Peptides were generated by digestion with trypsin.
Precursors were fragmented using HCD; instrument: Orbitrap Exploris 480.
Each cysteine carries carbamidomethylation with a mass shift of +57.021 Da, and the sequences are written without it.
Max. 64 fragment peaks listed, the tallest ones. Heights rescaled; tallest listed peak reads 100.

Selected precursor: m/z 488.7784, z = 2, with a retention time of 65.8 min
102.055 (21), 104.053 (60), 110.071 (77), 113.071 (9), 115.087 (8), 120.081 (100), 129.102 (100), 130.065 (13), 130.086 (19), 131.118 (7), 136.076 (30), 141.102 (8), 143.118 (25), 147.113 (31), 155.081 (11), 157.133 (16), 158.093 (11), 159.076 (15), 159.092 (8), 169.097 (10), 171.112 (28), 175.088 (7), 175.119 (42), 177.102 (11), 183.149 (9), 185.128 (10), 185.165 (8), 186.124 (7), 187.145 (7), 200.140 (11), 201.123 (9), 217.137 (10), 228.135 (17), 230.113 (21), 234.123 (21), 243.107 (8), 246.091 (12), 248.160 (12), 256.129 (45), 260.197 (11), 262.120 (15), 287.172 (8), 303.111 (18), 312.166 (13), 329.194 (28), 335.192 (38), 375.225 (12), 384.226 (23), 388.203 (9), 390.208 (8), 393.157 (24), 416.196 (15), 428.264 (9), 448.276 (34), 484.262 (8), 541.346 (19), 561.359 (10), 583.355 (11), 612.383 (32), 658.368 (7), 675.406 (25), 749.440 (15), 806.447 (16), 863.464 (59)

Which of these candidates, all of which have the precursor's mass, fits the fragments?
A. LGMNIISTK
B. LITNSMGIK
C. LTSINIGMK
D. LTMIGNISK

(A)
Count the b and y ions that match: 10 for A, 3 for B, 2 for C and 2 for D.

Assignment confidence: firm
Fragment matches:
ion	m/z
M immonium	104.05
y1-H2O	129.10
y1-NH3	130.09
a2	143.12
y1	147.11
b2	171.11
y2	248.16
internal GMN	303.11
y3	335.19
a4	388.20
b4	416.20
y4	448.28
y5	561.36
y6	675.41
y7	806.45
y8	863.46